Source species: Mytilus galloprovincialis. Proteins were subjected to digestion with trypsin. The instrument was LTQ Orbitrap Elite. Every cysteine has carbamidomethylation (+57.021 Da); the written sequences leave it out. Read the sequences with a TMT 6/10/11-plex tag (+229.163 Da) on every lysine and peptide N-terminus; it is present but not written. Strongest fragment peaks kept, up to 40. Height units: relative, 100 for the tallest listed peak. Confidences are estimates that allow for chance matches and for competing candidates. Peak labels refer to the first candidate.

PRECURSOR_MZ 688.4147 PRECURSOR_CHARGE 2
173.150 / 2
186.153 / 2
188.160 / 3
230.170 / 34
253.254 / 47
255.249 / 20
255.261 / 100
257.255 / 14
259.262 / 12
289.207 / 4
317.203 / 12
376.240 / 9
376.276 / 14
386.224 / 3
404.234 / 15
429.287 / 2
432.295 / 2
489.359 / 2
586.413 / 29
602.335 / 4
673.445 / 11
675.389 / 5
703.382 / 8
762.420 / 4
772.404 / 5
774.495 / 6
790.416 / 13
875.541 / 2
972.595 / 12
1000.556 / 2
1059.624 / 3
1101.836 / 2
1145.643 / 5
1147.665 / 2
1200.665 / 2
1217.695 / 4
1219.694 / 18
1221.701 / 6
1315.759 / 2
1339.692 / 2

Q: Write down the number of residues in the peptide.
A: 9 amino acid residues.

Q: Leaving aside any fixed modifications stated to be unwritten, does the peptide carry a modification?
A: No.

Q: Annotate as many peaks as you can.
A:
230.170	intact tag
586.413	y3
404.234	b2
376.276	y1
790.416	b6
317.203	b1
972.595	y7
673.445	y4
376.240	a2
703.382	b5
774.495	y5
772.404	b6-H2O
675.389	a5
762.420	a6
602.335	b4
289.207	a1
386.224	b2-H2O
1059.624	y8
489.359	y2
1000.556	b8
875.541	y6

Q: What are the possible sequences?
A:
#1 SSPTTSPLK (0.99)

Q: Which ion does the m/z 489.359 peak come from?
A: The peak at m/z 489.359 is assigned to y2, which represents the last 2 residues (LK), charge 1+.